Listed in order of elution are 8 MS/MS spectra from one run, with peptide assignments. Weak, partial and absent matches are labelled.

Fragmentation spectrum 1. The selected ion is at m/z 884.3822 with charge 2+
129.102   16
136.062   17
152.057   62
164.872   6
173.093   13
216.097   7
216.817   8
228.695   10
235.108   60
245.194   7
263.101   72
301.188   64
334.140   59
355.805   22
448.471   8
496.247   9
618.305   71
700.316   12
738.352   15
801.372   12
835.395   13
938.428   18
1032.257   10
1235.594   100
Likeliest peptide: DFATPSLHTSDQS[Phospho]PGK, probability 60%; or DFATPSLHTS[Phospho]DQSPGK, probability 20%; or DFATPSLHT[Phospho]SDQSPGK, probability 5%
The doubt is over which residue is modified.
Species: Homo sapiens
Peak labels, taking the likeliest candidate:
129.102   16 y1-H2O
136.062   17 n/a
152.057   62 n/a
164.872   6 n/a
173.093   13 internal AT
216.097   7 n/a
216.817   8 n/a
228.695   10 n/a
235.108   60 a2
245.194   7 n/a
263.101   72 b2
301.188   64 y3
334.140   59 b3
355.805   22 n/a
448.471   8 n/a
496.247   9 n/a
618.305   71 y12-H3PO4++
700.316   12 y7-H3PO4
738.352   15 n/a
801.372   12 y8-H3PO4
835.395   13 prec-H3PO4++
938.428   18 y9-H3PO4
1032.257   10 n/a
1235.594   100 y12-H3PO4

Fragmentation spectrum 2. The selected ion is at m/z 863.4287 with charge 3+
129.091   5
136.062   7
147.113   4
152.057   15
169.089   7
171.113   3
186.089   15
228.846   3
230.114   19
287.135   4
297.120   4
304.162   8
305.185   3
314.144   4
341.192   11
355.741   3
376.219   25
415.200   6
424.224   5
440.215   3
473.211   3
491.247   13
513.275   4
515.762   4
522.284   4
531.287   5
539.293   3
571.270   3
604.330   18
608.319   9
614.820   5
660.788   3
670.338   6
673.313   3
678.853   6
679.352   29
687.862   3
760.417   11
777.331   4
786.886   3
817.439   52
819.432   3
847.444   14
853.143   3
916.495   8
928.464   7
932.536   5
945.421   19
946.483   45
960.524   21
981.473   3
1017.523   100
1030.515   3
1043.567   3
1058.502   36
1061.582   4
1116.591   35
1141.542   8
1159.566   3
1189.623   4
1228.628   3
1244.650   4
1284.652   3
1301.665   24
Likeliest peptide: SPRPTS[Phospho]APAITQGQVAEGGVLDASAK, probability 95%
Elemental formula: C106H179N32O41P; Calculated monoisotopic mass: 2587.2643 Da; Species: Homo sapiens; Stretches of unproven order: S1-R3, P4-T5, S6-A7, P8-A9, G19-V20, S24-A25
Peak labels:
129.091   5 n/a
136.062   7 n/a
147.113   4 y1
152.057   15 n/a
169.089   7 n/a
171.113   3 internal VA
186.089   15 internal QG
228.846   3 n/a
230.114   19 internal TQ
287.135   4 internal TQG
297.120   4 n/a
304.162   8 n/a
305.185   3 y3
314.144   4 internal QGQ
341.192   11 b3
355.741   3 n/a
376.219   25 y4
415.200   6 n/a
424.224   5 b9-H3PO4++
440.215   3 n/a
473.211   3 b9++
491.247   13 y5
513.275   4 n/a
515.762   4 n/a
522.284   4 n/a
531.287   5 b11-H3PO4++
539.293   3 b5
571.270   3 b11-H2O++
604.330   18 y6
608.319   9 b6-H3PO4
614.820   5 n/a
660.788   3 n/a
670.338   6 n/a
673.313   3 n/a
678.853   6 n/a
679.352   29 b7-H3PO4
687.862   3 b14-H3PO4++
760.417   11 y8
777.331   4 b7
786.886   3 n/a
817.439   52 y9
819.432   3 n/a
847.444   14 b9-H3PO4
853.143   3 n/a
916.495   8 n/a
928.464   7 y10-H2O
932.536   5 n/a
945.421   19 b9
946.483   45 y10
960.524   21 b10-H3PO4
981.473   3 n/a
1017.523   100 y11
1030.515   3 n/a
1043.567   3 n/a
1058.502   36 b10
1061.582   4 b11-H3PO4
1116.591   35 y12
1141.542   8 b11-H2O
1159.566   3 b11
1189.623   4 b12-H3PO4
1228.628   3 n/a
1244.650   4 y13
1284.652   3 y14-NH3
1301.665   24 y14

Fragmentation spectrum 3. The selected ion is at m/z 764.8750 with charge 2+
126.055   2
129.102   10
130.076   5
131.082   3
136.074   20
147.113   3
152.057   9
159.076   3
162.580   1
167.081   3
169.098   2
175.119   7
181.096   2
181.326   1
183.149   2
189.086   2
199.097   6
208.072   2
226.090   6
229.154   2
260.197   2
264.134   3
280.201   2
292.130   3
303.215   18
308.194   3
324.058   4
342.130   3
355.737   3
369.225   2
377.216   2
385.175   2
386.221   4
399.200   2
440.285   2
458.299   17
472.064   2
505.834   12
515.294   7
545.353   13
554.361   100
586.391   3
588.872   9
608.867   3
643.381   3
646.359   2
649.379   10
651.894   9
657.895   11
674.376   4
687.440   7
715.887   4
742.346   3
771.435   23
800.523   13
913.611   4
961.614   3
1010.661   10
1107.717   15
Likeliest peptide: S[Phospho]SS[Phospho]PPILTKPTLK, probability 70%; or SS[Phospho]S[Phospho]PPILTKPTLK, probability 25%
The doubt is over which residue is modified.
Species: Homo sapiens
Peak labels, taking the likeliest candidate:
126.055   2 n/a
129.102   10 y1-H2O
130.076   5 n/a
131.082   3 n/a
136.074   20 n/a
147.113   3 y1
152.057   9 n/a
159.076   3 n/a
162.580   1 n/a
167.081   3 n/a
169.098   2 n/a
175.119   7 n/a
181.096   2 n/a
181.326   1 n/a
183.149   2 n/a
189.086   2 n/a
199.097   6 n/a
208.072   2 n/a
226.090   6 n/a
229.154   2 n/a
260.197   2 y2
264.134   3 n/a
280.201   2 n/a
292.130   3 n/a
303.215   18 n/a
308.194   3 n/a
324.058   4 b3-H3PO4
342.130   3 n/a
355.737   3 n/a
369.225   2 n/a
377.216   2 n/a
385.175   2 n/a
386.221   4 n/a
399.200   2 n/a
440.285   2 y4-H2O
458.299   17 y4
472.064   2 n/a
505.834   12 y9++
515.294   7 n/a
545.353   13 y10-H2O++
554.361   100 y10++
586.391   3 y5
588.872   9 y11-H3PO4++
608.867   3 n/a
643.381   3 n/a
646.359   2 n/a
649.379   10 n/a
651.894   9 n/a
657.895   11 n/a
674.376   4 n/a
687.440   7 y6
715.887   4 prec-H3PO4++
742.346   3 n/a
771.435   23 n/a
800.523   13 y7
913.611   4 y8
961.614   3 n/a
1010.661   10 y9
1107.717   15 y10

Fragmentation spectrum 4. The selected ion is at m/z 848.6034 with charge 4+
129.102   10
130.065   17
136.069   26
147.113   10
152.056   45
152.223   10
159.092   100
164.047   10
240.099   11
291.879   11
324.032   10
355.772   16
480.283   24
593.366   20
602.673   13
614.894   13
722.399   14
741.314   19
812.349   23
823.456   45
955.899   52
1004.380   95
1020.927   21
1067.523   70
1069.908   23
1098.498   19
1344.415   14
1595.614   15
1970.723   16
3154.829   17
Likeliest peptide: SSTHGEAAAETDS[Phospho]RPADEDMWDETELGLYK, probability 55%; or SSTHGEAAAET[Phospho]DSRPADEDMWDETELGLYK, probability 30%
The doubt is over which residue is modified.
Species: Homo sapiens
Peak labels, taking the likeliest candidate:
129.102   10 y1-H2O
130.065   17 n/a
136.069   26 n/a
147.113   10 y1
152.056   45 n/a
152.223   10 n/a
159.092   100 W immonium
164.047   10 n/a
240.099   11 n/a
291.879   11 n/a
324.032   10 n/a
355.772   16 n/a
480.283   24 y4
593.366   20 y5
602.673   13 n/a
614.894   13 n/a
722.399   14 y6
741.314   19 b8
812.349   23 b9
823.456   45 y7
955.899   52 n/a
1004.380   95 b19++
1020.927   21 b20-H3PO4++
1067.523   70 y9
1069.908   23 b20++
1098.498   19 n/a
1344.415   14 n/a
1595.614   15 n/a
1970.723   16 n/a
3154.829   17 n/a

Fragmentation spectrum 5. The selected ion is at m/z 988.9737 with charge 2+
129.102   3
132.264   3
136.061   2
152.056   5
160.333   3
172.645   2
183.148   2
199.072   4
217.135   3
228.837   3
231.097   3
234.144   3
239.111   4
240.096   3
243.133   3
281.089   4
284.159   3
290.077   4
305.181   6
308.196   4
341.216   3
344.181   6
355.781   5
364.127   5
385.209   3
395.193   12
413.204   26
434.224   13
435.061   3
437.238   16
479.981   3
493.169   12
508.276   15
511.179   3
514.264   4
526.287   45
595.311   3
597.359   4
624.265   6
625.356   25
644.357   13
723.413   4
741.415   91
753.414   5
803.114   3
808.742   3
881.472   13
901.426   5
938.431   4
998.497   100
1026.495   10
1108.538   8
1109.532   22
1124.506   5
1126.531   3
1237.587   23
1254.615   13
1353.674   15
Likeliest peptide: S[Phospho]LTELVQQPC[Carbamidomethyl]PPIEASK, probability 98%
Elemental formula: C82H138N21O31PS; Calculated monoisotopic mass: 1975.9326 Da; Species: Homo sapiens; Stretches of unproven order: S1-L2, T3-E4, P9-C10, P12-I13, S16-K17
Peak labels:
129.102   3 y1-H2O
132.264   3 n/a
136.061   2 n/a
152.056   5 n/a
160.333   3 n/a
172.645   2 n/a
183.148   2 n/a
199.072   4 n/a
217.135   3 n/a
228.837   3 n/a
231.097   3 internal TE
234.144   3 y2
239.111   4 n/a
240.096   3 n/a
243.133   3 internal EL
281.089   4 b2
284.159   3 b3-H3PO4
290.077   4 n/a
305.181   6 y3
308.196   4 internal PPI
341.216   3 internal LVQ
344.181   6 internal LTE
355.781   5 n/a
364.127   5 b3-H2O
385.209   3 n/a
395.193   12 n/a
413.204   26 b4-H3PO4
434.224   13 y4
435.061   3 n/a
437.238   16 internal PPIE
479.981   3 n/a
493.169   12 b4-H2O
508.276   15 internal PPIEA
511.179   3 b4
514.264   4 n/a
526.287   45 b5-H3PO4
595.311   3 internal PPIEAS
597.359   4 n/a
624.265   6 b5
625.356   25 b6-H3PO4
644.357   13 y6
723.413   4 n/a
741.415   91 y7
753.414   5 b7-H3PO4
803.114   3 n/a
808.742   3 n/a
881.472   13 b8-H3PO4
901.426   5 n/a
938.431   4 n/a
998.497   100 y9
1026.495   10 n/a
1108.538   8 y10-H2O
1109.532   22 y10-NH3
1124.506   5 n/a
1126.531   3 n/a
1237.587   23 y11-NH3
1254.615   13 y11
1353.674   15 y12

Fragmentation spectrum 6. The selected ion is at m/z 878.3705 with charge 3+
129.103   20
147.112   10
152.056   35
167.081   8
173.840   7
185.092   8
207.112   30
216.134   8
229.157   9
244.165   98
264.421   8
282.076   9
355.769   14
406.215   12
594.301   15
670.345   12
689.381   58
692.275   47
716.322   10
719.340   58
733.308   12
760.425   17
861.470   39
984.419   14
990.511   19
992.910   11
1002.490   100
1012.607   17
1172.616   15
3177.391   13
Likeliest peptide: S[Phospho]FSKEELMS[Phospho]SDLEETAGSTSIPK, probability 20%; or S[Phospho]FS[Phospho]KEELMSSDLEETAGSTSIPK, probability 20%; or S[Phospho]FSKEELMSS[Phospho]DLEETAGSTSIPK, probability 20%; or SFS[Phospho]KEELMS[Phospho]SDLEETAGSTSIPK, probability 15%; or something unlisted, probability 25%
The doubt is over which residue is modified.
Peak labels, taking the likeliest candidate:
129.103   20 y1-H2O
147.112   10 y1
152.056   35 n/a
167.081   8 n/a
173.840   7 n/a
185.092   8 n/a
207.112   30 n/a
216.134   8 n/a
229.157   9 n/a
244.165   98 y2
264.421   8 n/a
282.076   9 n/a
355.769   14 n/a
406.215   12 n/a
594.301   15 n/a
670.345   12 n/a
689.381   58 y7
692.275   47 n/a
716.322   10 n/a
719.340   58 n/a
733.308   12 n/a
760.425   17 y8
861.470   39 y9
984.419   14 n/a
990.511   19 y10
992.910   11 n/a
1002.490   100 n/a
1012.607   17 n/a
1172.616   15 n/a
3177.391   13 n/a

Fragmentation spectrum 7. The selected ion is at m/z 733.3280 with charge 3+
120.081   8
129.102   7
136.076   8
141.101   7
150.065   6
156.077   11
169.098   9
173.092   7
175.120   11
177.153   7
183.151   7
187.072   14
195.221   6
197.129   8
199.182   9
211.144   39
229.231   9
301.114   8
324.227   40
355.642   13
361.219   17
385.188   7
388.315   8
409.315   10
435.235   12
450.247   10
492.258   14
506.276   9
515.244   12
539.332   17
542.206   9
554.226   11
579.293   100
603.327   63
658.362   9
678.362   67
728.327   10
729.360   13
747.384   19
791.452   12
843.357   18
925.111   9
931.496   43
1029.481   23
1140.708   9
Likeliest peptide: EAGENAPVLS[Phospho]DDELVSMSVR, probability 90%
Elemental formula: C87H145N24O38PS; Calculated monoisotopic mass: 2196.9610 Da; Species: Homo sapiens; Stretches of unproven order: E1-E13, S18-V19
Peak labels:
120.081   8 n/a
129.102   7 n/a
136.076   8 n/a
141.101   7 n/a
150.065   6 n/a
156.077   11 n/a
169.098   9 n/a
173.092   7 a2
175.120   11 y1
177.153   7 n/a
183.151   7 n/a
187.072   14 n/a
195.221   6 n/a
197.129   8 n/a
199.182   9 n/a
211.144   39 n/a
229.231   9 n/a
301.114   8 internal GEN
324.227   40 n/a
355.642   13 n/a
361.219   17 y3
385.188   7 n/a
388.315   8 n/a
409.315   10 n/a
435.235   12 n/a
450.247   10 n/a
492.258   14 y4
506.276   9 n/a
515.244   12 n/a
539.332   17 n/a
542.206   9 n/a
554.226   11 b6-H2O
579.293   100 y5
603.327   63 n/a
658.362   9 n/a
678.362   67 y6
728.327   10 n/a
729.360   13 n/a
747.384   19 n/a
791.452   12 y7
843.357   18 n/a
925.111   9 n/a
931.496   43 n/a
1029.481   23 n/a
1140.708   9 n/a

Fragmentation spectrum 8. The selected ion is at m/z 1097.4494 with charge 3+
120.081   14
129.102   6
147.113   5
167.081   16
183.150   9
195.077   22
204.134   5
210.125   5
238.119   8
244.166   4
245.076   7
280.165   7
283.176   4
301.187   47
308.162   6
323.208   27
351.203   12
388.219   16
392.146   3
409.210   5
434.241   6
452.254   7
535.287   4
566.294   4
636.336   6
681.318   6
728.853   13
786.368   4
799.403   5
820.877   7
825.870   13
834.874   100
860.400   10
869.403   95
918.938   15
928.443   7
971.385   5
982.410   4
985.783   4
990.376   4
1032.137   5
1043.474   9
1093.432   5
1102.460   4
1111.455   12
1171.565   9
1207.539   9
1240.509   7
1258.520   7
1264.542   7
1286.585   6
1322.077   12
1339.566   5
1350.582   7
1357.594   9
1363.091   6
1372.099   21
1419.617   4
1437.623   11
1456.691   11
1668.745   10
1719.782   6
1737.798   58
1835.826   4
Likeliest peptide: AS[Phospho]PITNDGEDEFVPS[Phospho]DGLDKDEYTFSPGK, probability 95%
Elemental formula: C136H202N32O59P2; Calculated monoisotopic mass: 3289.3265 Da; Species: Homo sapiens; Stretches of unproven order: A1-S15, G17-L18
Peak labels:
120.081   14 F immonium
129.102   6 y1-H2O
147.113   5 y1
167.081   16 n/a
183.150   9 n/a
195.077   22 n/a
204.134   5 y2
210.125   5 n/a
238.119   8 b3-H3PO4
244.166   4 n/a
245.076   7 internal ED
280.165   7 n/a
283.176   4 y3-H2O
301.187   47 y3
308.162   6 n/a
323.208   27 n/a
351.203   12 b4-H3PO4
388.219   16 y4
392.146   3 internal DEF
409.210   5 n/a
434.241   6 n/a
452.254   7 b5-H3PO4
535.287   4 y5
566.294   4 b6-H3PO4
636.336   6 y6
681.318   6 b7-H3PO4
728.853   13 y13++
786.368   4 y14++
799.403   5 y7
820.877   7 y15-H3PO4++
825.870   13 n/a
834.874   100 n/a
860.400   10 n/a
869.403   95 y16-H3PO4++
918.938   15 y17-H3PO4++
928.443   7 y8
971.385   5 n/a
982.410   4 b10-H3PO4
985.783   4 n/a
990.376   4 n/a
1032.137   5 n/a
1043.474   9 y9
1093.432   5 n/a
1102.460   4 n/a
1111.455   12 b11-H3PO4
1171.565   9 y10
1207.539   9 y22-H3PO4++
1240.509   7 n/a
1258.520   7 b12-H3PO4
1264.542   7 n/a
1286.585   6 y11
1322.077   12 y24-H3PO4++
1339.566   5 n/a
1350.582   7 n/a
1357.594   9 b13-H3PO4
1363.091   6 n/a
1372.099   21 n/a
1419.617   4 n/a
1437.623   11 n/a
1456.691   11 y13
1668.745   10 n/a
1719.782   6 n/a
1737.798   58 y16-H3PO4
1835.826   4 n/a

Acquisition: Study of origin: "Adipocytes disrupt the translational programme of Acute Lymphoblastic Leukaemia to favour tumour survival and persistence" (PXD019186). Organism: Homo sapiens. The study asks how bone marrow adipocytes change the signalling of acute lymphoblastic leukaemia cells. Nalm-6 cells were co-cultured with 3T3-L1 adipocytes or pre-adipocytes for 24 or 72 h, then profiled by label-free phosphoproteomics. There were two biological replicates per condition, each injected twice. Recorded for this sample: strain: Nalm-6; material: leukaemia cells isolated from co-culture; health: acute lymphoblastic leukaemia; medium: RPMI 1640 with 10% FBS; extract: phosphopeptides (TiO2 enrichment). The digestion used trypsin. Measured on Q Exactive.